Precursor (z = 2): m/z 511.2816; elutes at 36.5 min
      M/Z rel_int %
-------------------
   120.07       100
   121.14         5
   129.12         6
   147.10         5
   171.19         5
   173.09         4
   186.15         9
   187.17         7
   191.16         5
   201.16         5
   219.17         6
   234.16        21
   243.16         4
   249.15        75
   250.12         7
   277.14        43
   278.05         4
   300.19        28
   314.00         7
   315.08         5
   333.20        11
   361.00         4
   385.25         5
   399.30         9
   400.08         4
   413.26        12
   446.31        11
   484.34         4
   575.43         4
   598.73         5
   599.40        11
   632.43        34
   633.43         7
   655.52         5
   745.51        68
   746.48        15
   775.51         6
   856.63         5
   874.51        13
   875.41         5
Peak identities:
y(1)	147.10
y(2)	234.16
y(3)	333.20
y(4)	446.31
y(5)	575.43
y(6)	632.43
y(7)	745.51
y(8)	874.51
b(2)	277.14
y(1)-H2O	129.12
y(8)-H2O	856.63
a(2)	249.15
y(6) M+1	633.43
y(7) M+1	746.48
Best hit: FELGELVSK - secure, 99%
Molecular formula: C47H76N10O15; Calculated mass: 1020.5492 Da; Precursor mass error: -0.5 ppm; Intensity explained: 54%; Bonds covered: 8 of 8; Protein: Elongation factor Ts (tsf, P57326); Neutral mass: 1020.549 Da

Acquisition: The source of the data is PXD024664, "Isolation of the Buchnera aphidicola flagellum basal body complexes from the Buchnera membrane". Organism of origin: Buchnera aphidicola str. APS (Acyrthosiphon pisum). The digesting enzyme was trypsin. Instrument for these spectra: Orbitrap Fusion. Fragment tolerance: 0.5 m/z.